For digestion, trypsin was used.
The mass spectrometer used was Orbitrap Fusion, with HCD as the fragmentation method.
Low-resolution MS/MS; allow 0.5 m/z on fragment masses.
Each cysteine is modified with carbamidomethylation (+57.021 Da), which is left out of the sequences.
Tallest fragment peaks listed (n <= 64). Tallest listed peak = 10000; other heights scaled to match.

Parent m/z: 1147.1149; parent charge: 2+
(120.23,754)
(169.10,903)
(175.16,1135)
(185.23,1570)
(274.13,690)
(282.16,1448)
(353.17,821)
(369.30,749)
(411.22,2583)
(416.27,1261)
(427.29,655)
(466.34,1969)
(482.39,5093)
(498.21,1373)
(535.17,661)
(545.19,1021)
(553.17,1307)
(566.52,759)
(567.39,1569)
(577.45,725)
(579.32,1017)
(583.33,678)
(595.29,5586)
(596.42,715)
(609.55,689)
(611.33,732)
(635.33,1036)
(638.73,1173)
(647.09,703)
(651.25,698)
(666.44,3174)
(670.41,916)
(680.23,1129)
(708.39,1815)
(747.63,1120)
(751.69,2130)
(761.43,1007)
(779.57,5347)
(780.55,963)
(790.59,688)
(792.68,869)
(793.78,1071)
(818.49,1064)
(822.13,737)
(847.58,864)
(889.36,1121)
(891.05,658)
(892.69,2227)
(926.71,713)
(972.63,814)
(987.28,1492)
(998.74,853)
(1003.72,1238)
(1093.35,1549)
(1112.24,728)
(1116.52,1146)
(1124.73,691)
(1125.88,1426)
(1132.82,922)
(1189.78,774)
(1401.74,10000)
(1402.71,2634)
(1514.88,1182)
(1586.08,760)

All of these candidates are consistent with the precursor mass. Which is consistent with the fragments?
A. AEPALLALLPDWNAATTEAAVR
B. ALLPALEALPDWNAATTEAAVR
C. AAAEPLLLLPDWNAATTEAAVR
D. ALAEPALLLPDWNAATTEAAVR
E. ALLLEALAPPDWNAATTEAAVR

Answer B: ALLPALEALPDWNAATTEAAVR. b and y ions matched in the spectrum: 18 for A, 21 for B, 16 for C, 18 for D and 16 for E.

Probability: 0.99
Fragment matches: 175.16 [y(1)], 274.13 [y(2)], 416.27 [y(4)], 747.63 [y(7)], 818.49 [y(8)], 1003.72 [y(10)], 1189.78 [y(11)], 595.29 [y(11)^2], 1401.74 [y(13)], 1514.88 [y(14)], 793.78 [y(15)^2], 998.74 [y(19)^2], 185.23 [b(2)], 466.34 [b(5)], 579.32 [b(6)], 708.39 [b(7)], 779.57 [b(8)], 892.69 [b(9)], 761.43 [b(8)-18], 972.63 [b(10)-17], 780.55 [b(8) isotope], 1402.71 [y(13) isotope]